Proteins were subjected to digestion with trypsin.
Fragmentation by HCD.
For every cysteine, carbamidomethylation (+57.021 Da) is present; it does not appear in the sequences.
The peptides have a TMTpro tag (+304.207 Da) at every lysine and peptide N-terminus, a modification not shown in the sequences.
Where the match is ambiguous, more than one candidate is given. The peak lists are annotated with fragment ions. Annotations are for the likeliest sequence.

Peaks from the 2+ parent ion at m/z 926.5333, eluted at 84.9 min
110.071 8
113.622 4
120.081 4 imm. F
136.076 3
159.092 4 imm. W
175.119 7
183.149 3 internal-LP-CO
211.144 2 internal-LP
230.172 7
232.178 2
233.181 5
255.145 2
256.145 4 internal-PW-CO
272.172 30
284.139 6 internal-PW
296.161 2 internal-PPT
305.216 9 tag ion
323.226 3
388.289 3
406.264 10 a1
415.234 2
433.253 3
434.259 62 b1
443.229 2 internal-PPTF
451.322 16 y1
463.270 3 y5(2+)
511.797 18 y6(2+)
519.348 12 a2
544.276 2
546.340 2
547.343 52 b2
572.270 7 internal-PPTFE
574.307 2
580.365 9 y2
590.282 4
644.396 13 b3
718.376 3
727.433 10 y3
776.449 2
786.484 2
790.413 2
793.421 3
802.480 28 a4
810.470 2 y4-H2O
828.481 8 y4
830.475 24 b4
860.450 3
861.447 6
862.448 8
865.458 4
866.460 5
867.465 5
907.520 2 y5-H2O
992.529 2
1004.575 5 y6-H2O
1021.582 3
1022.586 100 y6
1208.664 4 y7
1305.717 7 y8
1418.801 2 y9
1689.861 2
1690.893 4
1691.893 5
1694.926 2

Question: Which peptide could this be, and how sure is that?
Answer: {"ELPWPPTFEK": "confident"}

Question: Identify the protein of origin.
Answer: Dipeptidyl peptidase 3 (DPP3, Q9NY33), residues 356 to 365.

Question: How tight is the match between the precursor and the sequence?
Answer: The calculated m/z equals 926.5287; accordingly, the error equals +5.0 ppm.